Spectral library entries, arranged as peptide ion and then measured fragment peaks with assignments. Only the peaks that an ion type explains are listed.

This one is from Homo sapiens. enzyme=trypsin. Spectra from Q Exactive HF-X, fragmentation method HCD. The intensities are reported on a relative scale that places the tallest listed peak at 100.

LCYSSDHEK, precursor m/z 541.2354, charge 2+
[84.045, 9] [imm(E-H2O)]
[84.081, 33] [imm(K-NH3)]
[86.097, 90] [imm(L/I)]
[110.072, 10] [imm(H)]
[129.102, 100] [y1-H2O+]
[130.086, 8] [y1-NH3+]
[136.076, 53] [imm(Y)]
[147.113, 22] [y1+]
[189.105, 30] [a2+]
[217.100, 16] [b2+]
[413.213, 8] [y3+]
[433.187, 9] [y7++]
[615.274, 8] [y5+]
[702.304, 20] [y6+]
[865.369, 17] [y7+]
[968.368, 14] [y8+]
Chance of being right: 99%

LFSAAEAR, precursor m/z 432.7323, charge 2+
[84.045, 11] [imm(E-H2O)]
[86.097, 100] [imm(L/I)]
[102.055, 12] [imm(E)]
[112.087, 6] [imm(R-NH3)]
[120.081, 51] [imm(F)]
[158.092, 3] [y1-NH3+]
[175.118, 22] [y1+]
[233.165, 28] [a2+]
[246.156, 8] [y2+]
[261.158, 6] [b2+]
[604.305, 26] [y6+]
[751.364, 5] [y7+]
Chance of being right: 85%

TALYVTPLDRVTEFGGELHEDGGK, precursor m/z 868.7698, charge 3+
[185.129, 4] [internal AL]
[201.122, 7] [internal VT]
[235.144, 7] [internal YV-CO]
[249.160, 25] [internal LY-CO]
[261.155, 20] [y3+]
[263.138, 6] [internal YV]
[268.164, 8] [b3-H2O+]
[277.154, 25] [internal LY]
[286.176, 95] [b3+]
[348.191, 7] [internal ALY]
[376.179, 15] [y4+]
[421.244, 21] [a4+]
[431.225, 5] [b4-H2O+]
[449.240, 26] [b4+]
[477.271, 6] [internal LYVT]
[505.226, 16] [y5+]
[520.315, 4] [a5+]
[530.296, 5] [b5-H2O+]
[548.305, 9] [b5+]
[631.343, 6] [b6-H2O+]
[642.282, 17] [y6+]
[755.372, 15] [y7+]
[811.410, 7] [y22+++]
[815.886, 14] [y15++]
[941.438, 5] [y9+]
[969.965, 8] [y18-NH3++]
[978.477, 89] [y18++]
[998.454, 20] [y10+]
[1019.986, 6] [y19-H2O++]
[1020.494, 15] [y19-NH3++]
[1029.001, 100] [y19++]
[1069.532, 14] [y20-H2O++]
[1078.535, 85] [y20++]
[1145.518, 11] [y11+]
[1151.546, 12] [y21-NH3++]
[1160.072, 70] [y21++]
[1216.610, 19] [y22++]
[1375.611, 5] [y13+]
Chance of being right: 99%

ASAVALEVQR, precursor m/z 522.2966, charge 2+
[84.045, 14] [imm(E-H2O)]
[86.097, 100] [imm(L/I)]
[101.071, 9] [imm(Q)]
[102.055, 16] [imm(E)]
[112.087, 7] [imm(R-NH3)]
[131.081, 8] [a2+]
[141.066, 6] [b2-H2O+]
[159.076, 11] [b2+]
[175.119, 35] [y1+]
[212.103, 30] [b3-H2O+]
[230.112, 12] [b3+]
[240.133, 4] [internal SAV-H2O]
[258.145, 5] [internal SAV]
[286.148, 4] [y2-NH3+]
[301.185, 7] [a4+]
[329.178, 7] [b4+]
[400.219, 4] [b5+]
[402.245, 4] [y3+]
[531.288, 11] [y4+]
[644.372, 18] [y5+]
[715.409, 32] [y6+]
[814.470, 7] [y7+]
Chance of being right: 99%